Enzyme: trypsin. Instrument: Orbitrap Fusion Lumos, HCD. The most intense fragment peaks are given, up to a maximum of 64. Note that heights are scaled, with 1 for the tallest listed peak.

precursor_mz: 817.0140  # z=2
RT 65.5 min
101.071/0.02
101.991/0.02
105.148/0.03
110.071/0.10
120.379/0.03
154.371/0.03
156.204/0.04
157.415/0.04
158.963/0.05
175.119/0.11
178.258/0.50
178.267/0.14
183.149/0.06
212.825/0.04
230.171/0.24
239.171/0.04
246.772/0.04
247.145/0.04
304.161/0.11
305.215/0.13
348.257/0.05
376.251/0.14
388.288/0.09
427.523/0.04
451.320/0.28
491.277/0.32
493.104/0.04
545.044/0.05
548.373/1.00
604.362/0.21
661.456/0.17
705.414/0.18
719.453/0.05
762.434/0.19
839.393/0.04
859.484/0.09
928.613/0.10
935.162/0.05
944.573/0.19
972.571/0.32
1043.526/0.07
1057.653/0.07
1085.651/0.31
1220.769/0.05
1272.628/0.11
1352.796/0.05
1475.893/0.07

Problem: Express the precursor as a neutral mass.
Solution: It is 1632.013 Da, since (m/z − 1.00728) × 2 gives that value.

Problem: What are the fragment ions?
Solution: y1 +K[TMTpro] (451.320) | y2 +P (548.373) | y3 +I (661.456) | y6 +GPI (928.613) | b1 +[TMTpro]-A (376.251) | b2 +D (491.277) | b3 +L (604.362) | b4 +T (705.414) | b5 +G (762.434) | b6 +P (859.484) | b7 +I (972.571) | b8 +I (1085.651) | a1 (348.257) | a7 (944.573) | a8 (1057.653) | tag ion (305.215)

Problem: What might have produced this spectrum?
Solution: [TMTpro]-ADLTGPIIPK[TMTpro], 0.99